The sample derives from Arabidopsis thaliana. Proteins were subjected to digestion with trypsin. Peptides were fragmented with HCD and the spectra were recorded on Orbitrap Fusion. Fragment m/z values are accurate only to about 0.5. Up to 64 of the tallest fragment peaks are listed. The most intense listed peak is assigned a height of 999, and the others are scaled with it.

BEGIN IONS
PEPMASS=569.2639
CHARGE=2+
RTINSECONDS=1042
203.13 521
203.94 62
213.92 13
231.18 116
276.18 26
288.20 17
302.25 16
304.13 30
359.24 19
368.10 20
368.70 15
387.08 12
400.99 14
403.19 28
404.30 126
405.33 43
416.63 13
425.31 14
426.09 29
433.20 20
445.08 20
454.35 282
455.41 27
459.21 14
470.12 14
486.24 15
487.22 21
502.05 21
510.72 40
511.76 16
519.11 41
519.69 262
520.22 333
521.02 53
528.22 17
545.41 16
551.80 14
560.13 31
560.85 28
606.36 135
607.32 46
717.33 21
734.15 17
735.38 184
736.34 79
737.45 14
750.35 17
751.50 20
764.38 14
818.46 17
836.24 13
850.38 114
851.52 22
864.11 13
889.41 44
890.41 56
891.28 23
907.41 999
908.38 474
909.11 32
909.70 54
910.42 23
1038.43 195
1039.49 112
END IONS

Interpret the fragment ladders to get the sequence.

For precursor m/z 569.2639 and charge 2+: neutral mass 1136.513 Da.

For the y series, read from the C-terminus and start from water plus a proton (19.018):
y2 276.18: +257.16 = a gap that fits A + W, or E + K/Q, or R + T (order open)
y3 404.30: +128.12 = K/Q
y5 606.36: +202.06 = a gap that fits A + M, or C + V, or D + S, or T + T (order open)
y6 735.38: +129.02 = E
y7 850.38: +115.00 = D
y8 907.41: +57.03 = G
y9 1038.43: +131.02 = M
Step from the last y ion to MH+: 99.09 = V

b-ion series, N-terminus onward, starting at 1.007 (a proton):
b2 231.18: +230.17 = a gap that fits D + D, or E + T, or M + V (order open)
b4 403.19: +172.01 = a gap that fits A + T, or D + G (order open)

Result: VMGDE[gap 202.06](K/Q)[gap 257.16], incomplete where a mass is shown.

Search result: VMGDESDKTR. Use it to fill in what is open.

202.06: SD, 202.059 by calculation
257.16: TR, 257.149 by calculation
Total: 1136.513 Da calculated, 1136.513 Da from the precursor.

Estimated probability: 99%
Fragment ions: 907.41 = y8, 203.13 = a2, 908.38 = y8+i, 520.22 = y9^2, 454.35 = y8^2, 1038.43 = y9, 735.38 = y6, 606.36 = y5, 404.30 = y3, 231.18 = b2, 850.38 = y7, 1039.49 = y9+i, 736.34 = y6+i, 890.41 = y8-NH3, 607.32 = y5+i, 889.41 = y8-H2O, 405.33 = y3+i, 403.19 = b4, 276.18 = y2, 891.28 = y8-NH3+i, 851.52 = y7+i, 717.33 = y6-H2O